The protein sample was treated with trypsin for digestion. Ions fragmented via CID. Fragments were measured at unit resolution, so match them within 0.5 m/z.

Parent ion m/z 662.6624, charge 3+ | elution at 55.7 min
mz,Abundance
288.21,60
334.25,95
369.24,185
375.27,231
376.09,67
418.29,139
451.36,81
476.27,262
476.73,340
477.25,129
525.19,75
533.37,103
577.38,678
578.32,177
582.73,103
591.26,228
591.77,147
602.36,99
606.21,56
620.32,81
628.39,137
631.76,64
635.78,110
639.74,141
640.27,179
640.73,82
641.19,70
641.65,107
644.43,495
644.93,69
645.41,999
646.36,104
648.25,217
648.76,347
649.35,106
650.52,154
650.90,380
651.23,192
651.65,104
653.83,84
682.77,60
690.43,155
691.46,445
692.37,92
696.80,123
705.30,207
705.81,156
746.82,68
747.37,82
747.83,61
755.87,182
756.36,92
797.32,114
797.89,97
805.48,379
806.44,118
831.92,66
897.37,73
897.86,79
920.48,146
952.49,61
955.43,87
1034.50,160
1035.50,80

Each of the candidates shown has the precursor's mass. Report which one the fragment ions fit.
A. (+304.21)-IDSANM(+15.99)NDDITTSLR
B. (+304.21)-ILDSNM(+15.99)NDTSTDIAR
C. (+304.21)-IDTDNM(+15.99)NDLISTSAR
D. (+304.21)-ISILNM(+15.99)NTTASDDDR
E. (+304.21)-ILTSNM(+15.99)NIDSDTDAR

Answer: A ((+304.21)-IDSANM(+15.99)NDDITTSLR). b and y ions matched: 15 for A, 3 for B, 3 for C, 2 for D and 2 for E.

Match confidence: confident, 99%
Identified fragments: y2 = 288.21, y3 = 375.27, y3 isotope = 376.09, b1 = 418.29, y4 = 476.27, b6^2 = 476.73, b2 = 533.37, y5 = 577.38, y5 isotope = 578.32, y10^2 or b8^2 = 591.26, b3-H2O = 602.36, b3 = 620.32, y11^2 = 648.25, y6 = 690.43, b4 = 691.46, b4 isotope = 692.37, b10^2 = 705.30, b11-H2O^2 = 746.82, b11^2 = 755.87, y7 or b5 = 805.48, b14-H2O^2 = 897.37, y8 = 920.48, b6 = 952.49, y9 = 1034.50, y9 isotope = 1035.50